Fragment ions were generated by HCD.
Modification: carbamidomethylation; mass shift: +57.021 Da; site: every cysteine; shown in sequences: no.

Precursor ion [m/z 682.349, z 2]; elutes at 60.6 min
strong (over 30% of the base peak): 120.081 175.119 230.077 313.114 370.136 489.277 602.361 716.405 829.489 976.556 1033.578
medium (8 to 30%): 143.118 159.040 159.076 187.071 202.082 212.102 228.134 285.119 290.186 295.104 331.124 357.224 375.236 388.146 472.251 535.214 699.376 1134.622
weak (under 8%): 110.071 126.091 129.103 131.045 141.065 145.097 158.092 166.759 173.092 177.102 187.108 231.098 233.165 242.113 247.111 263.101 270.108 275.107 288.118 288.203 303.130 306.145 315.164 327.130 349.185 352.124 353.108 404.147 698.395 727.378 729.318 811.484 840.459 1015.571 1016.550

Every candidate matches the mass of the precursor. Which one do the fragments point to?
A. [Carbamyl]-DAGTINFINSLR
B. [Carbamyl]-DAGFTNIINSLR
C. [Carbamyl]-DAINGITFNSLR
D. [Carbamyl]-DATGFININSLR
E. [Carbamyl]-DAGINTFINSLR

Choice D ([Carbamyl]-DATGFININSLR). Matched b and y ion counts: 10 for A, 10 for B, 7 for C, 15 for D and 8 for E.

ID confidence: 99%
Fragment assignments: y1 175.119, y2 288.203, y3 375.236, y4 489.277, y5 602.361, y6 716.405, y7 829.489, y8 976.556, y9 1033.578, y10 1134.622, b1 159.040, b2 230.077, b3 331.124, b4 388.146, b5 535.214, y1-NH3 158.092, y3-H2O 357.224, y4-NH3 472.251, y6-H2O 698.395, y6-NH3 699.376, y7-H2O 811.484, y9-H2O 1015.571, y9-NH3 1016.550, b3-H2O 313.114, b4-H2O 370.136, a1 131.045, a2 202.082, a3 303.130, int. TG-H2O 141.065, int. AT-CO 145.097, int. TG 159.076, int. AT 173.092, int. IN 228.134, int. TGF 306.145, int. INS 315.164, imm F 120.081